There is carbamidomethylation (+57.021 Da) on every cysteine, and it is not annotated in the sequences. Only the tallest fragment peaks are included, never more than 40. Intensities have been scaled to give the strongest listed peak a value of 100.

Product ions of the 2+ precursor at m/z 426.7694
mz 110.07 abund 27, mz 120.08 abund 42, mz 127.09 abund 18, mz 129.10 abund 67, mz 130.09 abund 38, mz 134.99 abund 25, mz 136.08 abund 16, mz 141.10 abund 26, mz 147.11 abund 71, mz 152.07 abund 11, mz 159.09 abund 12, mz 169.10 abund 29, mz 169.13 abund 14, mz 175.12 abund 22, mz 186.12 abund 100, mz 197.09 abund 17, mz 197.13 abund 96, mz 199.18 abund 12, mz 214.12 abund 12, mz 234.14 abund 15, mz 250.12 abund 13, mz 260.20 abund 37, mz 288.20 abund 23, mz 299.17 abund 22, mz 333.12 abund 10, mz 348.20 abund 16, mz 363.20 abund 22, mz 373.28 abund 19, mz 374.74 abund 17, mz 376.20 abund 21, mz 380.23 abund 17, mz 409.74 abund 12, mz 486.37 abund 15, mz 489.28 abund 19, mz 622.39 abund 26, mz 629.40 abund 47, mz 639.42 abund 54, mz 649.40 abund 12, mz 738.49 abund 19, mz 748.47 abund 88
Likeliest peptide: NVH(ox)ILLK
Probability correct: 0.90
PTMs: oxidation on H3
Chemical formula: C39H69N11O10
Precursor error: +1.6 ppm
Explained intensity: 44%
Bonds covered: 6 of 6
Source protein: Laminin subunit alpha-3 (LAMA3, Q16787)
Protein positions: 1943-1949
Taxon: Homo sapiens
Observed mass: 851.524 Da
Assignments: 147.11 -> y1 | 260.20 -> y2 | 373.28 -> y3 | 486.37 -> y4 | 639.42 -> y5 | 738.49 -> y6 | 214.12 -> b2 | 129.10 -> y1-H2O | 130.09 -> y1-NH3 | 622.39 -> y5-NH3 | 197.09 -> b2-NH3 | 186.12 -> a2 | 380.23 -> internal H(ox)IL | 110.07 -> imm H

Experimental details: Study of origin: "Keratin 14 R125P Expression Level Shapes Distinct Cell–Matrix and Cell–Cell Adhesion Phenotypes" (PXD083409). The analysed material came from Homo sapiens. Sample conditions: material: integrin adhesion complexes from keratinocytes; time: 72 h culture; extract: DTBP-crosslinked integrin adhesion complex isolation, in-gel trypsin digestion. Digestion: trypsin. The spectra were recorded on Q Exactive HF.